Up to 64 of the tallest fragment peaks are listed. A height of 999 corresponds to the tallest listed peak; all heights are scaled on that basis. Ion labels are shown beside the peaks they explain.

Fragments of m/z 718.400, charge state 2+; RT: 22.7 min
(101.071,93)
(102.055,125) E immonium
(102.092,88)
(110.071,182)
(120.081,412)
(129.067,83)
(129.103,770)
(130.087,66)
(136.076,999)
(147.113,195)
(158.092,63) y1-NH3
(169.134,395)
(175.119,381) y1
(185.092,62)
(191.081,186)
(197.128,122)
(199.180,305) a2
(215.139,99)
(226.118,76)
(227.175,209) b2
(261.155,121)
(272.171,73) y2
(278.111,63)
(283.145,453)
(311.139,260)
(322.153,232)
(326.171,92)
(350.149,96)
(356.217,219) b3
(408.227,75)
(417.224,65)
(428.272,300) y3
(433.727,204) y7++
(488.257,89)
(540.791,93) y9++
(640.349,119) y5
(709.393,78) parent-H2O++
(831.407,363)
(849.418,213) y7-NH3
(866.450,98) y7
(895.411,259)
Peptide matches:
- ILELTPEPDRPR: almost certain, 99%
Calculated mass: 1434.7831 Da; Protein: Cyclin-dependent kinase 13 (CDK13, Q14004); Residues: 1242-1253; Species: Homo sapiens; Neutral mass: 1434.785 Da; Residues whose order the peaks leave open: L4-T5, P6-E7, P8-D9

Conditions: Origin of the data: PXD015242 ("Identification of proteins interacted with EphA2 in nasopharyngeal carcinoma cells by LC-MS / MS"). The analysed material came from Homo sapiens. Experimental condition: strain: 5-8F nasopharyngeal carcinoma cell line; material: cell lysate; health: nasopharyngeal carcinoma; extract: anti-EphA2 co-immunoprecipitate, SDS-PAGE in-gel tryptic digest. The digestion used trypsin. Acquired on Q Exactive with HCD.